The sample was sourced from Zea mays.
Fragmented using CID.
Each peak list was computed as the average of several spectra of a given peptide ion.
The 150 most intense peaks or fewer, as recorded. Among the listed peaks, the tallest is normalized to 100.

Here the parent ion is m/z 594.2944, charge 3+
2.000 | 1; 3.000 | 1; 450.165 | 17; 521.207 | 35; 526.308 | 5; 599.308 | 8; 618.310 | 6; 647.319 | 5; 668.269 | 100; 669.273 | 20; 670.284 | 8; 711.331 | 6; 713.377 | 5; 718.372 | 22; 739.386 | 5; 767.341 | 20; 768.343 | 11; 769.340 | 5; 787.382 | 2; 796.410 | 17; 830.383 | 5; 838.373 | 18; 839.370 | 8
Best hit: GLGPADITAFAVFADC[Carbamidomethyl]R [probable, 90%]
Modified residues: carbamidomethylation on C16
Molecular formula: C79H121N21O24S
Intensity explained: 79%
Bond coverage: 6 of 16
Order not fixed by the main ion series: G1-A9, D15-R17
Assignments: 450.165 -> y3, 521.207 -> y4, 668.269 -> y5, 669.273 -> y5+i, 670.284 -> y5+2i, 767.341 -> y6, 768.343 -> y6+i, 769.340 -> y6+2i, 796.410 -> b9, 838.373 -> y7, 839.370 -> y7+i